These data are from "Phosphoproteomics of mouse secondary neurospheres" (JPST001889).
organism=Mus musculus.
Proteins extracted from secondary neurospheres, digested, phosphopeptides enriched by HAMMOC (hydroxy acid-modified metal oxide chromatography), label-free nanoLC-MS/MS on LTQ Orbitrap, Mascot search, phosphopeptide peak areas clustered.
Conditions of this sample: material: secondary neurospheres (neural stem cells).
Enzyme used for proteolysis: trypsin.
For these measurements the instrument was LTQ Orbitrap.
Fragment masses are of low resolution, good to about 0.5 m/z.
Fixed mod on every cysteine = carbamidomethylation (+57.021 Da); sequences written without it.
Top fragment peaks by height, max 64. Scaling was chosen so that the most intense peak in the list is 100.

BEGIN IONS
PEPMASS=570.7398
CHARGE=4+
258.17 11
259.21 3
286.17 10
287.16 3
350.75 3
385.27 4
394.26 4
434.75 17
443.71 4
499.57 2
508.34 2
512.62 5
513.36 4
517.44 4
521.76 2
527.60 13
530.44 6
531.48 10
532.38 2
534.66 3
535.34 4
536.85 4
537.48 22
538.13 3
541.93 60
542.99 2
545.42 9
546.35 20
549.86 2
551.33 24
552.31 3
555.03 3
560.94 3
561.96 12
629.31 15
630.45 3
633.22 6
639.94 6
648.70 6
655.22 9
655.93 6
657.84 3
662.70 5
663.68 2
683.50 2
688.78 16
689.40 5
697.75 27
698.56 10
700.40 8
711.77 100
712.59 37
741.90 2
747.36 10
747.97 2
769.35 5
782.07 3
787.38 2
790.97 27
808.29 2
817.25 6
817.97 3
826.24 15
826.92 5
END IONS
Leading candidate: HTFSGVASVES[Phospho]S[Phospho]SGEAFHVGK (0.40); HTFSGVASVES[Phospho]SS[Phospho]GEAFHVGK (0.30); HTFSGVASVESS[Phospho]S[Phospho]GEAFHVGK (0.15)
Source protein: Alpha-2-HS-glycoprotein (AHSG, P12763); Residues: 313-333
Peaks accounted for, assuming the first: y(10) 2+ = 549.86, y(12) 2+ = 697.75, y(14) 2+ = 790.97, y(14) 3+ = 527.60, y(15) 2+ = 826.24, y(15) 3+ = 551.33, b(6) = 629.31, b(7) = 700.40, y(3)-NH3 = 286.17, y(12)-H2O 2+ = 688.78, y(13) 2+ or b(14) 2+ = 747.36, p-H3PO4 4+ = 546.35, b(6) isotope = 630.45